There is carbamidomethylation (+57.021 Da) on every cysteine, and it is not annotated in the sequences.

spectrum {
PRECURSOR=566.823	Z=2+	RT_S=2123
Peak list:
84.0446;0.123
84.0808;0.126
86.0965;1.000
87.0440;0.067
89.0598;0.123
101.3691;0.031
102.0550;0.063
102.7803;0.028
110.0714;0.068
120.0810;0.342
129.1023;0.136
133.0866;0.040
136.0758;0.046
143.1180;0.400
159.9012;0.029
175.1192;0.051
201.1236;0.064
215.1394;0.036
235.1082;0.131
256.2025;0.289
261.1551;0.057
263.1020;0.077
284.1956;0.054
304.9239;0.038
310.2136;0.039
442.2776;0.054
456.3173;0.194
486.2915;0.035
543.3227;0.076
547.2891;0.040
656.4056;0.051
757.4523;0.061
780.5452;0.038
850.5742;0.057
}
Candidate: DFLTLTPGIR (99%)
Modified residues: none
Formula: C52H85N13O15
Backbone bonds with an ion: 6 of 9
Protein: Orotidine 5'-phosphate decarboxylase (pyrF, P56155)
Protein positions: 169-178
Species: Helicobacter pylori
Order not shown by the fragments: D1-F2, P7-I9
Fragment ions:
m/z 86.0965: immonium L/I
m/z 120.0810: immonium F
m/z 175.1192: y1
m/z 215.1394: int LT
m/z 235.1082: a2
m/z 263.1020: b2
m/z 442.2776: y4
m/z 543.3227: y5
m/z 656.4056: y6
m/z 757.4523: y7

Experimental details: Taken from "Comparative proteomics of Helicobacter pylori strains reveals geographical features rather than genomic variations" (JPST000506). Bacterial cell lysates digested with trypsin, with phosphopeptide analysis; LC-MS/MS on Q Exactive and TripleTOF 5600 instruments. The sample: organism: Helicobacter pylori. The digestion used trypsin.